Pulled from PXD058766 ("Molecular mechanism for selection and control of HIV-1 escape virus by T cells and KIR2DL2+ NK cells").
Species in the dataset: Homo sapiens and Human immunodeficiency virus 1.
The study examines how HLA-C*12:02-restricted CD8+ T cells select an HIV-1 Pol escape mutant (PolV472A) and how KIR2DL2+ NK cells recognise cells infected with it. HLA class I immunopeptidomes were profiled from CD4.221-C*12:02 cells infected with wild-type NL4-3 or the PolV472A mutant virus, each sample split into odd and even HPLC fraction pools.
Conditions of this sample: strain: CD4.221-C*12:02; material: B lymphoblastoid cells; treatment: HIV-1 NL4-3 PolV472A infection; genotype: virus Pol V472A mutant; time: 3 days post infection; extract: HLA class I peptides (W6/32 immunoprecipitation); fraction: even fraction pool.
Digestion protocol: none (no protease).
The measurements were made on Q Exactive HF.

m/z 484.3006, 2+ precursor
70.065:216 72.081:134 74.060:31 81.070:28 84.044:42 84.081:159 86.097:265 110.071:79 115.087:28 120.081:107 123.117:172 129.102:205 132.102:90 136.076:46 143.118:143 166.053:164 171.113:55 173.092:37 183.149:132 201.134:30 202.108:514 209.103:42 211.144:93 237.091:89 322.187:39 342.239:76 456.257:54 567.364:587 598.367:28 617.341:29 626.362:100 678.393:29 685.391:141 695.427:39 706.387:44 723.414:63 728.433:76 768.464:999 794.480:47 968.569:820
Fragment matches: 132.102 y1+ | 342.239 y3+ | 171.113 b2+ | 626.362 b6+ | 723.414 b7+ | 706.387 b7-NH3+ | 143.118 a2+ | 598.367 a6+ | 70.065 imm. P | 72.081 imm. V | 84.044 imm. Q-NH3 | 84.081 imm. K-NH3 | 86.097 imm. L/I
Possible peptides:
* AVKQQAPIL [probable, 95%]
Modified residues: none
Monoisotopic mass: 966.5862 Da
Mass error: +0.4 ppm
Matched intensity: 23%
Protein: Spatacsin (SPG11, Q96JI7)
Location: 1462-1470
Taxon: Homo sapiens
Measured neutral mass: 966.587 Da